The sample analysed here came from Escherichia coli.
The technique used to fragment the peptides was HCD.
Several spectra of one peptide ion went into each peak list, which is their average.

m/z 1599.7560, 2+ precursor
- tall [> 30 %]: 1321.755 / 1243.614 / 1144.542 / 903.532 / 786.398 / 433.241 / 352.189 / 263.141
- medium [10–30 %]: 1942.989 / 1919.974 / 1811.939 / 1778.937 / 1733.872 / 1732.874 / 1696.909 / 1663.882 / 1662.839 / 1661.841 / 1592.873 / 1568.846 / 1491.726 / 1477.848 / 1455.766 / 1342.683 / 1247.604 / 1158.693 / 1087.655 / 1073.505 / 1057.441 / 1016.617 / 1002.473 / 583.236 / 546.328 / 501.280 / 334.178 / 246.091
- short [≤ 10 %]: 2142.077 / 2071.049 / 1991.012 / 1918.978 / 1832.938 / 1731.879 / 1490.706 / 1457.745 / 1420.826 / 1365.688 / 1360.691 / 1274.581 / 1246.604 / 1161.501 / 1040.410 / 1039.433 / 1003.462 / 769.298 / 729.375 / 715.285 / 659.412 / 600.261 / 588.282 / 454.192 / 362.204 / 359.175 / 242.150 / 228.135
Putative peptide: GTYQSM(ox)HGGLENEDADGVYAALPFLIANTK, probability 90%
Elemental formula: C140H212N36O48S
Calculated monoisotopic mass: 3197.4975 Da
Cleavages seen: 13 of 29
Fragment ions: {"y3": 362.204, "y4": 433.241, "y5": 546.328, "y6": 659.412, "y8": 903.532, "y9": 1016.617, "y10": 1087.655, "y11": 1158.693, "y12": 1321.755, "y13": 1420.826, "y14": 1477.848, "y15": 1592.873, "y17": 1778.937, "internal GGL": 228.135, "internal VYA": 334.178}